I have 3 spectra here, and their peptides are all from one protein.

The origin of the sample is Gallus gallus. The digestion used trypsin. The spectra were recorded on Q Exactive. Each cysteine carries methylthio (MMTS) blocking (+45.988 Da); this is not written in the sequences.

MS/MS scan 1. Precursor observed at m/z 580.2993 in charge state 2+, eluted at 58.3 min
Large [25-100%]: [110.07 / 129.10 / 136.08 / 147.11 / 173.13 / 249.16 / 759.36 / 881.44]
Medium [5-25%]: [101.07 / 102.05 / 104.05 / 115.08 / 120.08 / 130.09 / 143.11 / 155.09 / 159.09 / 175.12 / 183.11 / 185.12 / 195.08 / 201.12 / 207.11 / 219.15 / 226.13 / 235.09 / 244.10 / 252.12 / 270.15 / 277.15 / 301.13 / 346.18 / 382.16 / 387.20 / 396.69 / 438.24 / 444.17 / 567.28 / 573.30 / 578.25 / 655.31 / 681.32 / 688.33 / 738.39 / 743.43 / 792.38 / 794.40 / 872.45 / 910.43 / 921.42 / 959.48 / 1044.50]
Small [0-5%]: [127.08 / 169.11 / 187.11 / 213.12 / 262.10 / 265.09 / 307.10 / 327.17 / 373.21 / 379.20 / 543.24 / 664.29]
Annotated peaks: 175.12 (y1) | 387.20 (y3) | 573.30 (y5) | 688.33 (y6) | 759.36 (y7) | 872.45 (y8) | 959.48 (y9) | 183.11 (b2-H2O) | 270.15 (b3-H2O) | 173.13 (a2)
Match: LSSLADSVPDR (almost certain)
Looks chimeric with: NPGNQAAYEHFETMK [z=3] - 147.11 (y1) | 379.20 (y3) | 655.31 (y5) | 792.38 (y6) | 921.42 (y7)

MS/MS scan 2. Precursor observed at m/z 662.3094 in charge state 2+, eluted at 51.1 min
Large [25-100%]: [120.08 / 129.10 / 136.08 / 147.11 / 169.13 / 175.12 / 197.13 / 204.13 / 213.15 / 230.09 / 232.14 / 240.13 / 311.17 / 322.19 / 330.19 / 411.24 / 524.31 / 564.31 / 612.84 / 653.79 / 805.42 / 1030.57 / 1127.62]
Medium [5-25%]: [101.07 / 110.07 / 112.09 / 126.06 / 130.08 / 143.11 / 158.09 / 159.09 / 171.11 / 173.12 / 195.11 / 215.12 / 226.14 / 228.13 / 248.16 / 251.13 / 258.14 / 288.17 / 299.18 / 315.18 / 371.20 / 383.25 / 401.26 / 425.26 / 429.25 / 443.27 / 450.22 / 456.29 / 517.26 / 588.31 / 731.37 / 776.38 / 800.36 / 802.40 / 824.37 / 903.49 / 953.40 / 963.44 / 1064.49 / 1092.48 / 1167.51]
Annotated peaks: 175.12 (y1) | 232.14 (y2) | 824.37 (y6) | 953.40 (y7) | 1167.51 (y9) | 371.20 (b3) | 800.36 (b6) | 963.44 (b7) | 1092.48 (b8) | 158.09 (y1-NH3) | 1064.49 (a8) | 653.79 (prec-NH3++) | 112.09 (imm(R-NH3)) | 136.08 (imm(Y))
Match: RVDENWYEGR (almost certain)

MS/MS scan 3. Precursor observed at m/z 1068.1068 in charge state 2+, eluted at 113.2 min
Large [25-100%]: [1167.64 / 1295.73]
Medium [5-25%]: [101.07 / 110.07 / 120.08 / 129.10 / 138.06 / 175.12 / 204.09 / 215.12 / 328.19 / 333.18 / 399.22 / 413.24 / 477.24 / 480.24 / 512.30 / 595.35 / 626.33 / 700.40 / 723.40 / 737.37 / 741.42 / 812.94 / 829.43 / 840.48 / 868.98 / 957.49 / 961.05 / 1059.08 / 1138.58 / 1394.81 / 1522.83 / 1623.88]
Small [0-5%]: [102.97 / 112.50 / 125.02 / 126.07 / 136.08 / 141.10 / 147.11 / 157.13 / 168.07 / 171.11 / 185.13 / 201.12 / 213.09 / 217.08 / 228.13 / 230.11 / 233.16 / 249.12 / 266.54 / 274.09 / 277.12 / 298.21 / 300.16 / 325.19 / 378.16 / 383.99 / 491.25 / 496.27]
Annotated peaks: 175.12 (y1) | 700.40 (y6) | 829.43 (y7) | 957.49 (y8) | 1167.64 (y10) | 1295.73 (y11) | 1394.81 (y12) | 1522.83 (y13) | 1623.88 (y14) | 961.05 (y17++) | 328.19 (b3) | 399.22 (b4) | 512.30 (b5) | 741.42 (b7) | 840.48 (b8) | 595.35 (b6-H2O) | 723.40 (b7-H2O) | 1059.08 (prec-H2O++) | 157.13 (internal LA-CO) | 185.13 (internal LA) | 201.12 (internal LS) | 217.08 (internal SE) | 228.13 (internal QV) | 230.11 (internal TQ) | 298.21 (internal LAL) | 300.16 (internal DLA) | 413.24 (internal DLAL) | 101.07 (imm(Q))
Match: VDLALTQVKPLQEPVLSER (almost certain)

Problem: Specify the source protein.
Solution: Sorbin and SH3 domain containing 1 (SORBS1, A0A8V0ZRL0).

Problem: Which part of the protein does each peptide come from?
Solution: LSSLADSVPDR (314-324), VDLALTQVKPLQEPVLSER (330-348), RVDENWYEGR (891-900).

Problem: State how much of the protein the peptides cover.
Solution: Covered: 40 of 1322 residues = 3%.